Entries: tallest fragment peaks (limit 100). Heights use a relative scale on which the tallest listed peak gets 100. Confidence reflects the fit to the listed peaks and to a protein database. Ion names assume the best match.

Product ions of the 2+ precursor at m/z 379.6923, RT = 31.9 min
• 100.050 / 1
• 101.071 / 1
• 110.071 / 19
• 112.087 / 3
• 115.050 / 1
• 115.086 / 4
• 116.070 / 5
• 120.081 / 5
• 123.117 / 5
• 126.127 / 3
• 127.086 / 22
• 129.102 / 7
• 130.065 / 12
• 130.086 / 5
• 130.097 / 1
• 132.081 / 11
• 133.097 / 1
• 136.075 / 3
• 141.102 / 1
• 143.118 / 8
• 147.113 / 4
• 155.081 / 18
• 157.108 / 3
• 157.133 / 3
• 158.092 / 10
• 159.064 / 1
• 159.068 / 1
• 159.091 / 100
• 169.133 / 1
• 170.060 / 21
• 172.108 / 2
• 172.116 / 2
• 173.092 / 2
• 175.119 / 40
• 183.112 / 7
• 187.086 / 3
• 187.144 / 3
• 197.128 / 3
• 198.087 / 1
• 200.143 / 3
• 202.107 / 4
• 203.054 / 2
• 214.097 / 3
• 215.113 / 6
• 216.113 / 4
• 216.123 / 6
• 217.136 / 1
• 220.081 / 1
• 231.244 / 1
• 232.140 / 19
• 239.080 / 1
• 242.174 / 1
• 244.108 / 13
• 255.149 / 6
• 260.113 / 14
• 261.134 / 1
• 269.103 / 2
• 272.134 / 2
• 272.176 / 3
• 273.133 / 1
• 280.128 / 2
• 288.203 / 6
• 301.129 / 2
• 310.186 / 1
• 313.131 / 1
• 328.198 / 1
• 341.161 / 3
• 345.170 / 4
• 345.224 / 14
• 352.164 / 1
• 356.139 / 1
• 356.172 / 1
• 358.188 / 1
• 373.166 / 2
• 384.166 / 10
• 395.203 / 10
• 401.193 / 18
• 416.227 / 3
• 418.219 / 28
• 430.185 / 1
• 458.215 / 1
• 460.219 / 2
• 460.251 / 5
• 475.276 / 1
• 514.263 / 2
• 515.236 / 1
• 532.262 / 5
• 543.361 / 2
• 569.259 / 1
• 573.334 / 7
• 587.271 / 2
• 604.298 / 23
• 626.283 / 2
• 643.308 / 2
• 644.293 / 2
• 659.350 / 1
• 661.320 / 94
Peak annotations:
112.087 immonium R-NH3
127.086 a2
155.081 b2
157.108 y1-H2O
158.092 y1-NH3
159.091 immonium W
175.119 y1
215.113 y2-NH3
216.113 int GW-CO
232.140 y2
244.108 int GW
341.161 b3
345.170 int WW-CO
373.166 int WW
401.193 y3-NH3
418.219 y3
430.185 int GWW
587.271 y4-NH3
604.298 y4
644.293 y5-NH3
661.320 y5
Candidates: {"PGWWGR": "98%"}
Mods: none
Chemical formula: C37H47N11O7
Calculated mass: 757.3660 Da
Precursor mass error: +5.3 ppm
Measured neutral mass: 757.370 Da
Residues whose order the peaks leave open: none

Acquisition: The material is from Homo sapiens. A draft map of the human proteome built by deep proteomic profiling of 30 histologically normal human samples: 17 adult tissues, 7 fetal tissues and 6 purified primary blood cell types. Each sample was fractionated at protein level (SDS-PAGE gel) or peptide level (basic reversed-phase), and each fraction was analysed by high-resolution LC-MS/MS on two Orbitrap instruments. Conditions of this sample: clinical group: histologically normal; time: adult; material: platelets; extract: basic reversed-phase peptide fractionation; method: basic reversed-phase fractionation, LTQ Orbitrap Velos; fraction: 21. enzyme=trypsin. Note that fragmentation was by HCD.